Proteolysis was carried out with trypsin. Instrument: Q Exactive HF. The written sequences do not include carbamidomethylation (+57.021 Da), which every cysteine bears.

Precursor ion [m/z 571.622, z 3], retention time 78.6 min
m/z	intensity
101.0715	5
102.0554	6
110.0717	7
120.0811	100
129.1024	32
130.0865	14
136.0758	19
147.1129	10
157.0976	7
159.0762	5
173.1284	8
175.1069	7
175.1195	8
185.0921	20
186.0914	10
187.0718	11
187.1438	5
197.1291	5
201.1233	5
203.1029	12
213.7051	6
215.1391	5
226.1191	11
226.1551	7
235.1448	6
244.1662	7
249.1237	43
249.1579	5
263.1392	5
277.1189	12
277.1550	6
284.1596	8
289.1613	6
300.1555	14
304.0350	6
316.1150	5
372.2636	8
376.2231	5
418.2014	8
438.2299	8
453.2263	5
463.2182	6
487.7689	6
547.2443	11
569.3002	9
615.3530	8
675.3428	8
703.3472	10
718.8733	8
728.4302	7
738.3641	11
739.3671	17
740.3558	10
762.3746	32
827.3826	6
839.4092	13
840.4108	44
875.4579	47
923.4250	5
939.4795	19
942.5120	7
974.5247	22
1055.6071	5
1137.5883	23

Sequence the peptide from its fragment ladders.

Precursor (3+) at m/z 571.622: neutral mass 1711.844 Da.

y series, C-terminal residue first, counted from water plus a proton (19.018):
y1 175.1195: +156.1017 = R
y(n) 289.1613: +114.0418 = perhaps N, or G + G
y(n) 418.2014: +129.0401 = E
y(n) 547.2443: +129.0429 = E
y(n) 675.3428: +128.0985 = K
y(n) 762.3746: +87.0318 = S
y(n) 875.4579: +113.0833 = L/I
y(n) 974.5247: +99.0668 = V
y(n) 1137.5883: +163.0636 = Y
From the last y ion up to MH+: 575.26 = a gap of unknown composition

Partial sequence: [575.26 Da]YVLSKEE[114.0418 Da]R. Read L as L or I.

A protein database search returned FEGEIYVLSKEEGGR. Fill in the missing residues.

575.26: FEGEI, 575.259 by calculation
114.0418: GG, 114.043 by calculation
The whole peptide comes to 1711.842 Da, against 1711.844 measured.

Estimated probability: 99%
Identified fragments:
* 120.0811 = Imm-F
* 875.4579 = y(8)
* 249.1237 = a(2)
* 762.3746 = y(7)
* 1137.5883 = y(10)
* 974.5247 = y(9)
* 136.0758 = Imm-Y
* 300.1555 = internal GEI
* 277.1189 = b(2)
* 547.2443 = y(5)
* 187.0718 = internal EG
* 569.3002 = y(10)++
* 175.1195 = y(1)
* 438.2299 = y(8)++
* 718.8733 = y(13)++
* 173.1284 = internal LS-CO
* 675.3428 = y(6)
* 418.2014 = y(4)
* 277.1550 = internal IY
* 102.0554 = Imm-E
* 235.1448 = internal YV-CO
* 463.2182 = internal GEIY
* 487.7689 = y(9)++
* 289.1613 = y(3)
* 316.1150 = internal EGE
* 263.1392 = internal YV
* 201.1233 = internal LS
* 159.0762 = internal EG-CO
* 376.2231 = internal IYV
* 249.1579 = internal IY-CO